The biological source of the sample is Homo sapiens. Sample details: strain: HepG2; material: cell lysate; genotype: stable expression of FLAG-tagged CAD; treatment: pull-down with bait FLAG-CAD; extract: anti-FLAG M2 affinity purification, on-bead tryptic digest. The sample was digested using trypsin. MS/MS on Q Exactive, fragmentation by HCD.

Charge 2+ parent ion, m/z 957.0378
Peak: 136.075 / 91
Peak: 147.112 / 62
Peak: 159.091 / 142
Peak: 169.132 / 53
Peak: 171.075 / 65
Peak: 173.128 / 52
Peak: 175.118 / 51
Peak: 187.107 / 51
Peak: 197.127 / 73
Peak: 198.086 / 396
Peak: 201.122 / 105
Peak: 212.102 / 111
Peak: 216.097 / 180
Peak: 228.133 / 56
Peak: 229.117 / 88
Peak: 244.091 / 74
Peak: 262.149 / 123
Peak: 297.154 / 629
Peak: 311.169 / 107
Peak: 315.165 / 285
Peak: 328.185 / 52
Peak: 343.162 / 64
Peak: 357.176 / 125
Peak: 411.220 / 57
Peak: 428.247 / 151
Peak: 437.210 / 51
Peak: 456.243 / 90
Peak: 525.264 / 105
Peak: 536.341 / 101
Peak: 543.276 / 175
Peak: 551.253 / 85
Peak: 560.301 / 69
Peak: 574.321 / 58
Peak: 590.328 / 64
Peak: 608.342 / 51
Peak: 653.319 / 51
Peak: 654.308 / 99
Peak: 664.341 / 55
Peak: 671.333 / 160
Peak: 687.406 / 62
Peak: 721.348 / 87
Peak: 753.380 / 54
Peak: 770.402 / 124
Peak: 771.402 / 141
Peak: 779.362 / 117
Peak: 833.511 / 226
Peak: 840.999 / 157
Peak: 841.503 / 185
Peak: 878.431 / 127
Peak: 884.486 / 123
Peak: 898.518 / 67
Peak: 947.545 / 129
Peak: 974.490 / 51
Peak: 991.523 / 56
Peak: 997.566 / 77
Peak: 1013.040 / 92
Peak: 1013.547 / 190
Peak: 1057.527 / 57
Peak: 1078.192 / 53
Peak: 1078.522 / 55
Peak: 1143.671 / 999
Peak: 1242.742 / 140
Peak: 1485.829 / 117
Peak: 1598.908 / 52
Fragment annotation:
147.112  y1
536.341  y4
833.511  y7
947.545  y8
1143.671  y10
1242.742  y11
1485.829  y13
1598.908  y14
216.097  b2
315.165  b3
428.247  b4
543.276  b5
671.333  b6
770.402  b7
198.086  b2-H2O
297.154  b3-H2O
525.264  b5-H2O
653.319  b6-H2O
654.308  b6-NH3
753.380  b7-NH3
169.132  VP-CO internal
173.128  TV-CO internal
197.127  VP internal
201.122  TV internal
212.102  NP internal
228.133  QV internal
229.117  LD internal
244.091  DQ internal
311.169  PVN internal
328.185  VLD internal
343.162  DQV internal
357.176  LDQ internal
456.243  VLDQ internal
574.321  PSLYL internal
608.342  PVNPSL internal
687.406  PSLYLI internal
136.075  immonium Y
Rank 1: (cam)-GTVLDQVPVNPSLYLIK
Estimated confidence: low, 50%
Neutral mass: 1912.061 Da